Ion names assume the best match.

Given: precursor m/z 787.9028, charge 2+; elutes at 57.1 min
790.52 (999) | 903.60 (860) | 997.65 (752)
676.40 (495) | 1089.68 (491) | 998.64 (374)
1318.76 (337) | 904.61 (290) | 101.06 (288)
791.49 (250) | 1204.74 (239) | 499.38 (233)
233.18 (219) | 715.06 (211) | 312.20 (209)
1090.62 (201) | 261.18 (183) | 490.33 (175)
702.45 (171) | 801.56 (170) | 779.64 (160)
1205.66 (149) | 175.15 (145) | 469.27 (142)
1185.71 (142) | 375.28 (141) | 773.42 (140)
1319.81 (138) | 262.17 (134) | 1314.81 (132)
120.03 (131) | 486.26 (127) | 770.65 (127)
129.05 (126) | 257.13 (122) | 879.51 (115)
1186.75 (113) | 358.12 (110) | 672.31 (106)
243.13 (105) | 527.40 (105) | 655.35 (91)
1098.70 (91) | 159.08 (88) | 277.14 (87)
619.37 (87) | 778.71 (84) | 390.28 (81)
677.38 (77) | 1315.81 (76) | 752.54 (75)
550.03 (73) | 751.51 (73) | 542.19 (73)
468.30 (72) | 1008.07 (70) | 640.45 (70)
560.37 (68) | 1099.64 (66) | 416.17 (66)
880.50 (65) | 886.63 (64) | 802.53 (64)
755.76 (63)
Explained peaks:
120.03 Imm-F
175.15 y1
233.18 a2
243.13 b2-H2O
261.18 b2
312.20 y2
390.28 b3
499.38 y8^2+
550.03 y9^2+
560.37 b5-H2O
702.45 y5
801.56 y6
802.53 y6 M+1
997.65 y8
998.64 y8 M+1
1098.70 y9
1099.64 y9 M+1
1185.71 y10
1186.75 y10 M+1
1314.81 y11
1315.81 y11 M+1
Top hit: IFESTPVVQFDHR (very high, 99%)
Modified residues: none; Calculated mass: 1573.7889 Da; Precursor error: +1.4 ppm; Backbone bonds with an ion: 8 of 12; From protein: Cytochrome C oxidase assembly factor COX15, putative (TGME49_228180, A0A125YL26); Protein positions: 228-240; Organism: Toxoplasma gondii; Precursor neutral mass: 1573.791 Da; Order not fixed by the main ion series: I1-F2, P6-V7, Q9-D11

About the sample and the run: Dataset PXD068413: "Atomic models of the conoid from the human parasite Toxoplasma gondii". The biological material was derived from Toxoplasma gondii. Digestion: trypsin. The experiment used Orbitrap Eclipse as its mass spectrometer. The fragment scans are low resolution (about ±0.5 m/z).